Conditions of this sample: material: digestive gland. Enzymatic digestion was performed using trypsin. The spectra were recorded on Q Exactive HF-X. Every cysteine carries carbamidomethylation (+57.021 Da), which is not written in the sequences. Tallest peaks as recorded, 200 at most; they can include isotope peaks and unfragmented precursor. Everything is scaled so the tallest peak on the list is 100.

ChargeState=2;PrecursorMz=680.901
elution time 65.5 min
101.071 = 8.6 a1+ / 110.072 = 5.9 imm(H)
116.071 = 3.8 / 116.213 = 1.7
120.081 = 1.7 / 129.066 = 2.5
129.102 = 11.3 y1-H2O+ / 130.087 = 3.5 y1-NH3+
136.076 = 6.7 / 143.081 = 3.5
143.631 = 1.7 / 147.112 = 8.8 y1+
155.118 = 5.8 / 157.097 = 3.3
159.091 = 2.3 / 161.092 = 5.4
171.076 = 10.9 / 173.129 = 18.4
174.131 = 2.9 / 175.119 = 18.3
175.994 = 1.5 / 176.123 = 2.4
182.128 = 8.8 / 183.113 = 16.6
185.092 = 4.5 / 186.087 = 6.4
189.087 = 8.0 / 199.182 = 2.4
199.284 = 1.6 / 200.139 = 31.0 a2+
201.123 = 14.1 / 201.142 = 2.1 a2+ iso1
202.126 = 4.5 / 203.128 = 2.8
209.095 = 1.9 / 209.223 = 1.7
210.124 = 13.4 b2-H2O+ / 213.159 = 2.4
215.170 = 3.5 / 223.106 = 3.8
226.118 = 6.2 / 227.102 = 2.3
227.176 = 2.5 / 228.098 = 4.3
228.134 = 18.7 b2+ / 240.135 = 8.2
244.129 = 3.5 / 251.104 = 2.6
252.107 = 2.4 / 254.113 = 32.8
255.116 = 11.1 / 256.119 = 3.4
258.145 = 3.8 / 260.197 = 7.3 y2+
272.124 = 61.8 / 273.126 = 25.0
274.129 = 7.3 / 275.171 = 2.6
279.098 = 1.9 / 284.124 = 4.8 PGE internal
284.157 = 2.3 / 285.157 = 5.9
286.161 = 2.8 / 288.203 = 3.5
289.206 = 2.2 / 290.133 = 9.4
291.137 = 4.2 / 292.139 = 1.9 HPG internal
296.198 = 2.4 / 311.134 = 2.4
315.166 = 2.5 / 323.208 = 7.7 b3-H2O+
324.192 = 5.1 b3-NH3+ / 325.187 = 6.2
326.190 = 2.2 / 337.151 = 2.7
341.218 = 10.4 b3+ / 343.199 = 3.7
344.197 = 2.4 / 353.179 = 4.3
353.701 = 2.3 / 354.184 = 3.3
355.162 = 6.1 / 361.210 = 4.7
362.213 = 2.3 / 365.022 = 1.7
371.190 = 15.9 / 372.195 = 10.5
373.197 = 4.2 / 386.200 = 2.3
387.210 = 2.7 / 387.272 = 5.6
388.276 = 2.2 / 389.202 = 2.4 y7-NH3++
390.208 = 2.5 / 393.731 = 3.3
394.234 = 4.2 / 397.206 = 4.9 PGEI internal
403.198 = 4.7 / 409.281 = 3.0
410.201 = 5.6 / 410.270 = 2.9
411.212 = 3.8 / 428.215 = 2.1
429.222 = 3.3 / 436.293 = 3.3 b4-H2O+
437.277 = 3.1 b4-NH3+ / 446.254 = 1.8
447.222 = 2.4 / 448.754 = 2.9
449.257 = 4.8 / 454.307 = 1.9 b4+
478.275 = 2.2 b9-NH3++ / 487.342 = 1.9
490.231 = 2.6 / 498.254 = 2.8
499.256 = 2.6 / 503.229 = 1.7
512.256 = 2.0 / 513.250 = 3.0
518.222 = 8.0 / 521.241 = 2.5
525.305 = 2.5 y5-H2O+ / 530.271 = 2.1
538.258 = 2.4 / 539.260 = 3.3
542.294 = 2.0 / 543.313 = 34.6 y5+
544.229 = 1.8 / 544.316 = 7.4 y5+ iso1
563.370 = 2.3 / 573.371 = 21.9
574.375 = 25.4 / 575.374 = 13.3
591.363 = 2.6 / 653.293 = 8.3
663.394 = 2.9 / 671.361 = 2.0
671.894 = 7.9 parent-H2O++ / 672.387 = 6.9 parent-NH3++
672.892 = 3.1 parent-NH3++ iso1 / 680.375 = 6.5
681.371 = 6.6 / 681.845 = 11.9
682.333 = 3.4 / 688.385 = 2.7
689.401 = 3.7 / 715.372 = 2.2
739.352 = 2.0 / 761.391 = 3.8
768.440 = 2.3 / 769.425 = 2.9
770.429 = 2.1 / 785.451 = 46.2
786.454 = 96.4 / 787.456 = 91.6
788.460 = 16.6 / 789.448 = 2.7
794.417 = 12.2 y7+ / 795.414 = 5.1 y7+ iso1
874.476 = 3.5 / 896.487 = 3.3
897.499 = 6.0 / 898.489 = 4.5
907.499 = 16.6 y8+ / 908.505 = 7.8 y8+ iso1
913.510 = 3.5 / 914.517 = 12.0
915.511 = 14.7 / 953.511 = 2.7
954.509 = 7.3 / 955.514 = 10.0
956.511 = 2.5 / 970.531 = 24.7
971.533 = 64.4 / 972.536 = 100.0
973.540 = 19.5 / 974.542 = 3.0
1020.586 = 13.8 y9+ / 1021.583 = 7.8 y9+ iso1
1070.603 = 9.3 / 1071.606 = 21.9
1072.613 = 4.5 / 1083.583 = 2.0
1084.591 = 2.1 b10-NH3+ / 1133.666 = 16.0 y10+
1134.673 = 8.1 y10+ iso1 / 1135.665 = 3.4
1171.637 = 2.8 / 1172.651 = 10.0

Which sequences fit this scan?
QVIILNHPGEIK (prob. 0.99)

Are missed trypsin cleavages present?
It has none.